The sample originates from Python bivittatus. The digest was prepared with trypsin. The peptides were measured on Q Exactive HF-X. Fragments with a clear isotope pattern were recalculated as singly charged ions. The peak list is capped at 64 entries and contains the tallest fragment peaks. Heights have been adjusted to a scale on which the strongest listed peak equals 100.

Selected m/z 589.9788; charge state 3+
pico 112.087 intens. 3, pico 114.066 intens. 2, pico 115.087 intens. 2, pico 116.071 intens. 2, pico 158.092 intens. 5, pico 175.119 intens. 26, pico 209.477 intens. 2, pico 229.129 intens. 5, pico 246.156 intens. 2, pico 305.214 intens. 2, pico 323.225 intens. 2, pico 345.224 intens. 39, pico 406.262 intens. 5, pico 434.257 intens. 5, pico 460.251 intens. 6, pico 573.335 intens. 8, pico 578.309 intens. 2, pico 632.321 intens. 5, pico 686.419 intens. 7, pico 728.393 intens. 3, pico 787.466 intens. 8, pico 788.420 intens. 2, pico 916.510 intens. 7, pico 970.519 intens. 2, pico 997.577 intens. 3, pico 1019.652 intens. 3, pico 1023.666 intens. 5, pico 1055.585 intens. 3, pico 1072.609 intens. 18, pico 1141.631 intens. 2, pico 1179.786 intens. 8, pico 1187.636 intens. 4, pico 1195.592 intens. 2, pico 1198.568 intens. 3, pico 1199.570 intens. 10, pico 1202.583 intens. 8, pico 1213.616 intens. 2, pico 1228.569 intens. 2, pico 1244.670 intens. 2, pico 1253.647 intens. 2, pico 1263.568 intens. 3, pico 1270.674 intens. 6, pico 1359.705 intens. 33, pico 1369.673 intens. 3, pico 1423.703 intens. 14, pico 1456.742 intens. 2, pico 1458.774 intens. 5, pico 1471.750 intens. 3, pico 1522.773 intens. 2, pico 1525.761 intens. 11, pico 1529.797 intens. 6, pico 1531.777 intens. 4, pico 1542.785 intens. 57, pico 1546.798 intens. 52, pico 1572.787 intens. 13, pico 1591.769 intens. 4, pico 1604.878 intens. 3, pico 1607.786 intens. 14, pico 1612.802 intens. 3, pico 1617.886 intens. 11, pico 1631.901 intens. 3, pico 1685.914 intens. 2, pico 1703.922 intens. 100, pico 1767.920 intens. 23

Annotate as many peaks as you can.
{"175.119": "y1", "246.156": "y2", "345.224": "y3", "460.251": "y4", "573.335": "y5", "686.419": "y6", "787.466": "y7", "916.510": "y8", "1072.609": "y9", "1187.636": "y10", "434.257": "b1", "1195.592": "b7", "1423.703": "b9", "1522.773": "b10", "158.092": "y1-17", "229.129": "y2-17", "1055.585": "y9-17", "1270.674": "y11-64", "632.321": "b3-64", "788.420": "b4-64", "1359.705": "b9-64", "1458.774": "b10-64", "406.262": "a1", "1767.920": "parent", "112.087": "R-17 immonium", "305.214": "whole tag"}

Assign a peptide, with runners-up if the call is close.
  (+304.21)-EM(+15.99)DRETLLDVAR (prob. 0.99)

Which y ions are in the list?
y1, y2, y3, y4, y5, y6, y7, y8, y9 and y10.

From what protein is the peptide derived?
T-complex protein 1 subunit zeta (CCT6A, A0A9F2QXF1), residues 141 to 152.